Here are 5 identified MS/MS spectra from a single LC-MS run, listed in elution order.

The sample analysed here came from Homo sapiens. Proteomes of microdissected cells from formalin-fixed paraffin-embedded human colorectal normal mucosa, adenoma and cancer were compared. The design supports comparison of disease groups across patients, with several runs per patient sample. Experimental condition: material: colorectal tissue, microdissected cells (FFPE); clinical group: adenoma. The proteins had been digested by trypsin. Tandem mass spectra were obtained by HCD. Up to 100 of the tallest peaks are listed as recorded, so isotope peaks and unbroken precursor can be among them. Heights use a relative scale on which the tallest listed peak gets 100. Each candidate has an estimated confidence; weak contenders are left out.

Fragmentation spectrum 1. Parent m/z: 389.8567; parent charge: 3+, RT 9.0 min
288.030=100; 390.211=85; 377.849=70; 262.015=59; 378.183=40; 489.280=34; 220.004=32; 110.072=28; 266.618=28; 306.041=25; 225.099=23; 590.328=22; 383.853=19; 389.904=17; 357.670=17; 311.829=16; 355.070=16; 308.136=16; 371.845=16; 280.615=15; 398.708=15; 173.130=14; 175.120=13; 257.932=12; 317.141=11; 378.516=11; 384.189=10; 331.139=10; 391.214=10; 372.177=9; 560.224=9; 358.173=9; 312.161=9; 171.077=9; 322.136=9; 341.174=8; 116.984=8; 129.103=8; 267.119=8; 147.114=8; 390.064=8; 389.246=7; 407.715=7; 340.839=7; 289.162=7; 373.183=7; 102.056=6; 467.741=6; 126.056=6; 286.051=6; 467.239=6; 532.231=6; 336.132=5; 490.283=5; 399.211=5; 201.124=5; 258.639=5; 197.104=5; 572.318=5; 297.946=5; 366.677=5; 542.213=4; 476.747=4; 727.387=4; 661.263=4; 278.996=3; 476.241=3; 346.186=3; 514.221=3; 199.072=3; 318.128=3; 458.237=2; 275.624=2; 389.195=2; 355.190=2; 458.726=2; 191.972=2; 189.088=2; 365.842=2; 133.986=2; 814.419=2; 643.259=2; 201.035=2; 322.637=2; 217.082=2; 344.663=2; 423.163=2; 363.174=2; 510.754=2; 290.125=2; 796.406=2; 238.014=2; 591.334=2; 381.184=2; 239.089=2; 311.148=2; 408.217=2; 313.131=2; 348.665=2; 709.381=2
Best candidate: ESHSHTVTNR
Reliability: 0.99
Mods: none | Mass error: +4.6 ppm | Explained intensity: 24%
Marked peaks: 175.120 y1; 289.162 y2; 489.280 y4; 590.328 y5; 727.387 y6; 814.419 y7; 407.715 y7^2; 476.241 y8^2; 217.082 b2; 572.318 y5-18; 709.381 y6-18; 355.190 y6-18^2; 796.406 y7-18; 398.708 y7-18^2; 467.239 y8-18^2; 510.754 y9-18^2; 199.072 b2-18; 336.132 b3-18; 423.163 b4-18; 560.224 b5-18; 280.615 b5-18^2; 331.139 b6-18^2; 102.056 a1; 189.088 a2; 383.853 parent-18^3; 110.072 imm H; 384.189 parent-18^3 M+1; 399.211 y7-18^2 M+1; 408.217 y7^2 M+1; 467.741 y8-18^2 M+1; 490.283 y4 M+1; 591.334 y5 M+1

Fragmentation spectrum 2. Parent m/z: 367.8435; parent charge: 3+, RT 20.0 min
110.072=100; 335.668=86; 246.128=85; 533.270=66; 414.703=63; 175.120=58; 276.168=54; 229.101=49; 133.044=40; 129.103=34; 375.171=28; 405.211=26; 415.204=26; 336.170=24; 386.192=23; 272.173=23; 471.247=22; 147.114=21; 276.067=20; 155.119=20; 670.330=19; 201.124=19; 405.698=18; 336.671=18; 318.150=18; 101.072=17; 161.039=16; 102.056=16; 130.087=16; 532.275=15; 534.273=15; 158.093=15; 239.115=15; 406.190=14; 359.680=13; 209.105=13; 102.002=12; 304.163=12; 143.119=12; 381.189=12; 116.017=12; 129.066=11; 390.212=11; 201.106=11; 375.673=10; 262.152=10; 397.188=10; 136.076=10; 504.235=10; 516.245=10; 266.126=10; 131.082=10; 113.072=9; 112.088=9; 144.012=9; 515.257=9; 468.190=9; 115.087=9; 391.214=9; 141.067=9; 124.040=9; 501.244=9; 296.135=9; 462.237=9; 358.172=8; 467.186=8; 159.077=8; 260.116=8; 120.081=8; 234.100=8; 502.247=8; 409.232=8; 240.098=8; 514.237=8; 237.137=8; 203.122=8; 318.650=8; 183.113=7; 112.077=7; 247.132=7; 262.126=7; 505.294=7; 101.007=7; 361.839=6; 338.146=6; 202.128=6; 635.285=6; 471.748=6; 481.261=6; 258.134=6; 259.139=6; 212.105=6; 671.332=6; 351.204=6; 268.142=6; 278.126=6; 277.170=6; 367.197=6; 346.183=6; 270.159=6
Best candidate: C(cam)LGTHQETR
Reliability: 0.99
Mods: carbamidomethylation on C1 | Mass error: +4.9 ppm | Explained intensity: 57%
Marked peaks: 175.120 y1; 276.168 y2; 405.211 y3; 533.270 y4; 670.330 y5; 335.668 y5^2; 386.192 y6^2; 414.703 y7^2; 471.247 y8^2; 158.093 y1-17; 515.257 y4-18; 516.245 y4-17; 258.134 y4-18^2; 405.698 y7-18^2; 406.190 y7-17^2; 462.237 y8-18^2; 133.044 a1; 246.128 a2; 361.839 parent-18^3; 131.082 int GT-28; 141.067 int GT-18; 159.077 int GT; 239.115 int TH; 266.126 int HQ; 278.126 int GTH-18; 296.135 int GTH; 101.072 imm Q; 102.056 imm E; 110.072 imm H; 112.088 imm R-17; 247.132 a2 M+1; 277.170 y2 M+1; 336.170 y5^2 M+1; 336.671 y5^2 M+2; 415.204 y7^2 M+1; 471.748 y8^2 M+1; 534.273 y4 M+1; 671.332 y5 M+1

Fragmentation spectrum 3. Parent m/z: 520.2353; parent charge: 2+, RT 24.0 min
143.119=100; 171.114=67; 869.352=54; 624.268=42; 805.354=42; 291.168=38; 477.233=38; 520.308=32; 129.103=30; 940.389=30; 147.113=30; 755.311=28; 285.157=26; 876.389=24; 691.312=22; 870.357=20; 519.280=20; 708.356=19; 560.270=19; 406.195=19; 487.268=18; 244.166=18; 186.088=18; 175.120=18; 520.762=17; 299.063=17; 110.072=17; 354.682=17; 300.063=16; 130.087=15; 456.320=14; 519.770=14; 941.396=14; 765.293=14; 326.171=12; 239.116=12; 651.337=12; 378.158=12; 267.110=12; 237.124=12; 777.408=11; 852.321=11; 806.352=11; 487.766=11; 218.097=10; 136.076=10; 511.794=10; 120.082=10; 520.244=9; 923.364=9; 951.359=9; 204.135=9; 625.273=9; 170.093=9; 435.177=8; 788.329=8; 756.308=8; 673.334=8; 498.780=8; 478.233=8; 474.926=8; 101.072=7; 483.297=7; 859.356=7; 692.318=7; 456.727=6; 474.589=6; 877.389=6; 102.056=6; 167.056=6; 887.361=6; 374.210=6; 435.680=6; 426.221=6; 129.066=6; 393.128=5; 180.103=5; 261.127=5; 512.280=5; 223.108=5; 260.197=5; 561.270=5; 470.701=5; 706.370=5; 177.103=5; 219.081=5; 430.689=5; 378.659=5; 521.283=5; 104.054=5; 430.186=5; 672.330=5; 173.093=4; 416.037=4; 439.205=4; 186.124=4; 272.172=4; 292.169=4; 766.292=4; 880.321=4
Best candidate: VANMM(ox)ADSGK
Reliability: 0.99
Mods: oxidation on M5 | Mass error: +8.3 ppm | Explained intensity: 58%
Marked peaks: 147.113 y1; 204.135 y2; 291.168 y3; 406.195 y4; 477.233 y5; 624.268 y6; 755.311 y7; 378.158 y7^2; 869.352 y8; 435.177 y8^2; 940.389 y9; 470.701 y9^2; 171.114 b2; 285.157 b3; 129.103 y1-18; 130.087 y1-17; 186.124 y2-18; 560.270 y6-64; 691.312 y7-64; 805.354 y8-64; 852.321 y8-17; 876.389 y9-64; 923.364 y9-17; 143.119 a2; 186.088 int AN; 219.081 int M(ox)A; 393.128 int NMM(ox); 104.054 imm M; 292.169 y3 M+1; 378.659 y7^2 M+1; 435.680 y8^2 M+1; 478.233 y5 M+1; 561.270 y6-64 M+1; 625.273 y6 M+1; 692.318 y7-64 M+1; 756.308 y7 M+1; 806.352 y8-64 M+1; 870.357 y8 M+1; 877.389 y9-64 M+1; 941.396 y9 M+1

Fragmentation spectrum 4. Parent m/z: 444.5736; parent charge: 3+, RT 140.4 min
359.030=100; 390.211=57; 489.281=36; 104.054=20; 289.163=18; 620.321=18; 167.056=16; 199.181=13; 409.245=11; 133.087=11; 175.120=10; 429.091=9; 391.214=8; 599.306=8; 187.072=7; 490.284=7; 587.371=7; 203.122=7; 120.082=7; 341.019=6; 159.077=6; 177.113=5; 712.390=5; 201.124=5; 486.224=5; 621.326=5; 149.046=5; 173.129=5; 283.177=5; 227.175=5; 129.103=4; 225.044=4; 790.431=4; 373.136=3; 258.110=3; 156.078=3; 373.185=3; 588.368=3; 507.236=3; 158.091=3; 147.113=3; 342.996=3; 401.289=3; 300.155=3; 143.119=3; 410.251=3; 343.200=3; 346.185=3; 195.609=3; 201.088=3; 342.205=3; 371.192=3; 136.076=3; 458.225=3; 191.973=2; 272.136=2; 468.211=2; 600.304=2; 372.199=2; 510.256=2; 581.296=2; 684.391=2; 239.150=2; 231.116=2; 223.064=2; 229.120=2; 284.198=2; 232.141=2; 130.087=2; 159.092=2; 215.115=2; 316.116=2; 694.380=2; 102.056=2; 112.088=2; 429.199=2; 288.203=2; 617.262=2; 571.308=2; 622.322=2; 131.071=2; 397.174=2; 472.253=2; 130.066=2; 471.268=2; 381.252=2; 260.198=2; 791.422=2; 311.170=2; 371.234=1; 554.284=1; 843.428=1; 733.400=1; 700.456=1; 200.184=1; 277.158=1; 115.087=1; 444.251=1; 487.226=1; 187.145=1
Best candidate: LLDAEGLMVTGGR
Reliability: 0.99
Mods: none | Mass error: +5.6 ppm | Explained intensity: 53%
Marked peaks: 175.120 y1; 232.141 y2; 289.163 y3; 390.211 y4; 195.609 y4^2; 489.281 y5; 620.321 y6; 733.400 y7; 790.431 y8; 227.175 b2; 342.205 b3; 599.306 b6; 712.390 b7; 843.428 b8; 158.091 y1-17; 215.115 y2-17; 272.136 y3-17; 372.199 y4-18; 373.185 y4-17; 471.268 y5-18; 472.253 y5-17; 581.296 b6-18; 694.380 b7-18; 199.181 a2; 571.308 a6; 684.391 a7; 159.077 int TG; 173.129 int VT-28; 187.072 int DA; 201.088 int AE; 201.124 int VT; 203.122 int MV-28; 229.120 int LD; 231.116 int MV; 258.110 int AEG; 300.155 int LDA; 316.116 int DAE; 371.192 int AEGL; 373.136 int DAEG; 429.199 int LDAE; 102.056 imm E; 104.054 imm M; 112.088 imm R-17; 200.184 a2 M+1; 391.214 y4 M+1; 490.284 y5 M+1; 600.304 b6 M+1; 621.326 y6 M+1

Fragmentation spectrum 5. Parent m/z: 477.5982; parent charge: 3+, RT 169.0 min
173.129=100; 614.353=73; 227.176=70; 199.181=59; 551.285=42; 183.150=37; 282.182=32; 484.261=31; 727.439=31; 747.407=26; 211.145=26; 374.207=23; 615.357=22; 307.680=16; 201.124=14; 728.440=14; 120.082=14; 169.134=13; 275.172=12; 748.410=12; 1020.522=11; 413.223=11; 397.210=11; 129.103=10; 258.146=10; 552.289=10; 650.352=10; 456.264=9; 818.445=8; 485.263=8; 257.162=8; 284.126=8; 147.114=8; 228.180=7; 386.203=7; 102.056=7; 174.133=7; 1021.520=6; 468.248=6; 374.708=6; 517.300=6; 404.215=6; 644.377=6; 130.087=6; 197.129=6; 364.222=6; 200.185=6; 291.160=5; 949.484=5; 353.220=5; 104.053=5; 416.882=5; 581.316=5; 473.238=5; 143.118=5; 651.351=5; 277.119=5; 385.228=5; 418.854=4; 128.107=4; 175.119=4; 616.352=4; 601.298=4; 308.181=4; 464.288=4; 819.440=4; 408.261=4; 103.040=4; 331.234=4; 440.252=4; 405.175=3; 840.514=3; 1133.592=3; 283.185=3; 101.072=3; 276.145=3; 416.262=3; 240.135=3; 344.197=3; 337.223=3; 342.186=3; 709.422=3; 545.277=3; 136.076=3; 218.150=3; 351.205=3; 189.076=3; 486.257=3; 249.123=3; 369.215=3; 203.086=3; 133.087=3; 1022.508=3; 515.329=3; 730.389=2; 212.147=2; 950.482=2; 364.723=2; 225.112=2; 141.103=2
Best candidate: SIPLAMAPVFEQK
Reliability: 0.99
Mods: none | Mass error: +6.2 ppm | Explained intensity: 47%
Marked peaks: 147.114 y1; 275.172 y2; 404.215 y3; 551.285 y4; 276.145 y4^2; 650.352 y5; 747.407 y6; 374.207 y6^2; 818.445 y7; 949.484 y8; 1020.522 y9; 201.124 b2; 129.103 y1-18; 130.087 y1-17; 257.162 y2-18; 258.146 y2-17; 386.203 y3-18; 464.288 b5-18; 173.129 a2; 282.182 int PLA; 344.197 int PVF; 405.175 int FEQ; 413.223 int PLAM; 473.238 int PVFE; 484.261 int PLAMA; 581.316 int PLAMAP; 601.298 int PVFEQ; 101.072 imm Q; 102.056 imm E; 104.053 imm M; 120.082 imm F; 174.133 a2 M+1; 283.185 int PLA M+1; 374.708 y6^2 M+1; 485.263 int PLAMA M+1; 552.289 y4 M+1; 651.351 y5 M+1; 748.410 y6 M+1; 950.482 y8 M+1; 1021.520 y9 M+1